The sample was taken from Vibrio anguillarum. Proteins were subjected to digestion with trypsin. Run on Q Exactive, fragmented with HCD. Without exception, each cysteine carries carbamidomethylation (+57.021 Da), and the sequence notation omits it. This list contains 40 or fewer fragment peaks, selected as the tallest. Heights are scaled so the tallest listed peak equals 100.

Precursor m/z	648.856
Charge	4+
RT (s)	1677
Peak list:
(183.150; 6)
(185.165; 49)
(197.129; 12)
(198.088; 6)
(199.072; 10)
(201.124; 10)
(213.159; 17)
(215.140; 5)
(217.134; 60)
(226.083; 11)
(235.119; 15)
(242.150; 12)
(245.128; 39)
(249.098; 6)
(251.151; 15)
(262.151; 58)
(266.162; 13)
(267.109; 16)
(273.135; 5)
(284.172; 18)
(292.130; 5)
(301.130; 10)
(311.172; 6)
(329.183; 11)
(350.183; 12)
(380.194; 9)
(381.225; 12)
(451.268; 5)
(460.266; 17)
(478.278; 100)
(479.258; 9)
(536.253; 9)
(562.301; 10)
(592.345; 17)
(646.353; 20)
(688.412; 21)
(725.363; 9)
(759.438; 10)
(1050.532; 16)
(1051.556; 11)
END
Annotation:
  284.172 y2
  381.225 y3
  478.278 y4
  688.412 y6
  213.159 b2
  479.258 b4
  592.345 b5
  1050.532 b9
  266.162 y2-H2O
  460.266 y4-H2O
  185.165 a2
  451.268 a4
  311.172 int IQS-H2O
  329.183 int IQS
  380.194 int EHL
Proposed sequence: LVEHLSENQIQSLIHYPIPPHK
Match probability: 0.90
Runners-up: none close
Molecular formula: C119H186N32O33; Cleavages seen: 8 of 21; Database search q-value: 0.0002; Order taken from the database: L1-V2, E3-H4, S6-Q9, I10-Y16, P17-I18, H21-K22